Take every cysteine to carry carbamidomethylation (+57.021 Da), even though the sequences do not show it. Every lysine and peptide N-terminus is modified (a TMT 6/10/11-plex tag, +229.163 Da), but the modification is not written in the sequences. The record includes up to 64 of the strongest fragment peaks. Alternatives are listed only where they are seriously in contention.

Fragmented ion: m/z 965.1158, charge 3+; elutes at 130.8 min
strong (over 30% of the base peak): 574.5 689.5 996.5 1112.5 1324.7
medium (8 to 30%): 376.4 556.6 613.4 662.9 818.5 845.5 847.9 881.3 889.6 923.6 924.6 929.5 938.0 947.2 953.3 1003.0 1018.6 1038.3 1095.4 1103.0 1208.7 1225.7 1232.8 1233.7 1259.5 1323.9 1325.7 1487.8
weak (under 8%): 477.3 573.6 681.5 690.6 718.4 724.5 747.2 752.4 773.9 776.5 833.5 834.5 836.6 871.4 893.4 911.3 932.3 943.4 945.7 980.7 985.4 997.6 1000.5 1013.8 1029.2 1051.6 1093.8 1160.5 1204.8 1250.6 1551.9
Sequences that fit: {"MSEM[+15.9949]CEVLVYDSWEAEDPTK": "80%", "M[+15.9949]SEMCEVLVYDSWEAEDPTK": "20%"}
From protein: NADH dehydrogenase [ubiquinone] 1 alpha subcomplex subunit 10, mitochondrial (Ndufa10, Q99LC3)
Position in protein: 249-268
Precursor neutral mass: 2892.326 Da
Fragment matches for the first candidate: 1324.7: b9, 574.5: y3, 689.5: y4, 996.5: b6-17 or y15-18^2, 1112.5: b7, 662.9: b9^2, 929.5: b13-18^2, 818.5: y5, 1225.7: b8, 889.6: y6, 1487.8: b10, 1018.6: y7, 1259.5: b19^2, 1103.0: b16^2, 845.5: b12^2, 613.4: b8^2, 1003.0: b14^2, 1325.7: b9+i, 376.4: y1, 776.5: y11-18^2, 836.6: b12-18^2, 1160.5: b17^2, 1000.5: y7-18, 1204.8: y8, 1551.9: y11-18, 1250.6: b19-18^2, 724.5: b4, 477.3: y2, 690.6: y4+i

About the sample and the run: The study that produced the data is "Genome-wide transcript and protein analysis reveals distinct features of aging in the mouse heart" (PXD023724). The sample comes from Mus musculus. The proteins were cleaved with trypsin. Note that the data were acquired on Orbitrap Fusion with CID fragmentation. Fragment tolerance: 0.5 m/z.